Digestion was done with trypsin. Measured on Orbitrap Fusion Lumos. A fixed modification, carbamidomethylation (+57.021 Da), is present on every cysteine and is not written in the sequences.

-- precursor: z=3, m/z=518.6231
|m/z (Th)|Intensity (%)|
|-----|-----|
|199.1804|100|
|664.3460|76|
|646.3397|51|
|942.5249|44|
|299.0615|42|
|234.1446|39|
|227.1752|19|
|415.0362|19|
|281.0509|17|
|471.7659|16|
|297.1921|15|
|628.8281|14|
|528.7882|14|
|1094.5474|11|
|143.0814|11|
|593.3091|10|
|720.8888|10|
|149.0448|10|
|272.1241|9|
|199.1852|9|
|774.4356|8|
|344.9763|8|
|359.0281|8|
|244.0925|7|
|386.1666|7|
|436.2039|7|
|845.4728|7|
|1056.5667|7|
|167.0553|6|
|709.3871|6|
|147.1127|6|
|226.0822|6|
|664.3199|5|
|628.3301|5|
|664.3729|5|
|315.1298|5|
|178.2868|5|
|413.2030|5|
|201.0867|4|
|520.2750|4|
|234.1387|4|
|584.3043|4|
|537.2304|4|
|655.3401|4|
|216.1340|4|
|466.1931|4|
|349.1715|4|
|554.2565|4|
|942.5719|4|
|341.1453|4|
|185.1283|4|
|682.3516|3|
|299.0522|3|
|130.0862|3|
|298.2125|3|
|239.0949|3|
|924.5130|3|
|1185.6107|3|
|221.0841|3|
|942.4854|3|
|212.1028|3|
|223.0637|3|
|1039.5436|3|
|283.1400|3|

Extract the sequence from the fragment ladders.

A neutral mass of 1552.847 Da follows from the precursor at m/z 518.6231 with charge 3+.

Start at 19.018 (water plus a proton) and follow the y series from the C-terminus:
y1 147.1127: +128.0949 = K
y2 234.1446: +87.0319 = S
y3 349.1715: +115.0269 = D
y4 436.2039: +87.0324 = S
y6 646.3397: +210.1358 = a gap (could be L/I + P, in either order)
y7 774.4356: +128.0959 = K
y8 845.4728: +71.0372 = A
y9 942.5249: +97.0521 = P
y10 1056.5667: +114.0418 = N
y11 1185.6107: +129.0440 = E
Remainder from the last y ion to MH+: 368.24 = a gap, not read here

b ions, from the N-terminus, starting at a proton (1.007):
b2 227.1752: +226.1679 = a mass that would fit L/I + L/I
b3 298.2125: +71.0373 = A
b? 709.3871: +411.1746 = a gap, not read here

Between the cleavages of b 298.2125 and y 1185.6107, by the precursor mass: 71.04 = A

The steps fix {226.1679}AAENPAK{210.1358}SDSK, where a mass stands for residues that they leave open.

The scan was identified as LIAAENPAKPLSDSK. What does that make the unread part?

226.1679: LI, 226.168 by calculation
210.1358: PL, 210.137 by calculation
The peptide's calculated mass is 1552.846 Da.

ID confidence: very high, 99%
Peak assignments: 130.0862: y1-NH3+, 143.0814: internal AA, 147.1127: y1+, 185.1283: internal IA, 199.1804: a2+, 201.0867: internal AE, 212.1028: internal NP, 216.1340: y2-H2O+, 226.0822: internal EN-H2O, 227.1752: b2+, 234.1446: y2+, 244.0925: internal EN, 272.1241: internal AAE, 283.1400: internal NPA, 297.1921: internal PAK, 298.2125: b3+, 315.1298: internal AEN, 341.1453: internal ENP, 349.1715: y3+, 386.1666: internal AAEN, 413.2030: internal PLSD, 436.2039: y4+, 471.7659: y9++, 520.2750: y10-NH3++, 528.7882: y10++, 584.3043: y11-H2O++, 593.3091: y11++, 628.3301: y6-H2O+, 628.8281: y12++, 646.3397: y6+, 655.3401: y13-H2O++, 664.3460: y13++, 709.3871: b7+, 720.8888: y14++, 774.4356: y7+, 845.4728: y8+, 924.5130: y9-H2O+, 942.5249: y9+, 1039.5436: y10-NH3+, 1056.5667: y10+, 1185.6107: y11+